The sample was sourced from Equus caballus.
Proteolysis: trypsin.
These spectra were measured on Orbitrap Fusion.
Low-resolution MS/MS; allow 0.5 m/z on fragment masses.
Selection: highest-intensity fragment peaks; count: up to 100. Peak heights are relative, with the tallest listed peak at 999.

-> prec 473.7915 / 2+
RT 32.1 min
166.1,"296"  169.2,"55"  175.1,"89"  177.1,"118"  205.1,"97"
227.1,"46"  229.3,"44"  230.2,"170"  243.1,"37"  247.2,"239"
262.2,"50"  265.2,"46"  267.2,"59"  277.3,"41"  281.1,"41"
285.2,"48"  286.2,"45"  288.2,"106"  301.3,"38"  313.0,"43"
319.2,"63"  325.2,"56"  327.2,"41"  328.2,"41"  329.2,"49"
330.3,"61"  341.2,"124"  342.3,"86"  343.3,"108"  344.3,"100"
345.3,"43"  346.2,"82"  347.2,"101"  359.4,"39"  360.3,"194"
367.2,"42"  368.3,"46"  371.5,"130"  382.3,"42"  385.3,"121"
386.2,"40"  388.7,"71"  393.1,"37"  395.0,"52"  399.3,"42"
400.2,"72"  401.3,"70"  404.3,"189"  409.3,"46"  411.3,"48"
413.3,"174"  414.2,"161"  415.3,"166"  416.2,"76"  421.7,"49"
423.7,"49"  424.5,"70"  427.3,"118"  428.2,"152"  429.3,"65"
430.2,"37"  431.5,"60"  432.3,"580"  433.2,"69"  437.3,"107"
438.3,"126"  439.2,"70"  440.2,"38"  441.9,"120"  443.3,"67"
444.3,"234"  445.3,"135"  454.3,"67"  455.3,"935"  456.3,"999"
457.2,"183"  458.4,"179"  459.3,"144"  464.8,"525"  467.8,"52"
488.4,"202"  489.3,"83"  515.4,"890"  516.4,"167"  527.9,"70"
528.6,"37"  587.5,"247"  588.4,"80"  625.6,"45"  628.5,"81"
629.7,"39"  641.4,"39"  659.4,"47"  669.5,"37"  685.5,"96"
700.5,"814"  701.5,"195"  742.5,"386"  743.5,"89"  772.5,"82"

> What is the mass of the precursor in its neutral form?
Applying (m/z − 1.00728) × 2 yields 945.568 Da.

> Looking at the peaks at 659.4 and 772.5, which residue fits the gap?
A residue mass of 113.1, that of leucine or isoleucine (L/I), matches the observed gap of 113.1.

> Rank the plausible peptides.
VM[Oxidation]LVSLLR
Estimated probability: 99%

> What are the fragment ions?
y1 175.1, b2 247.2, y2 288.2, b3 360.3, y3 401.3, precursor-18^2+ 464.8, y4 488.4, y4 M+1 489.3, y5 587.5, y5 M+1 588.4, b6-18 641.4, b6 659.4, y6 700.5, y6 M+1 701.5, b7 772.5

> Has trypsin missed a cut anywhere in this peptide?
No site was missed.

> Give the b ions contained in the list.
b2, b3, b6 and b7.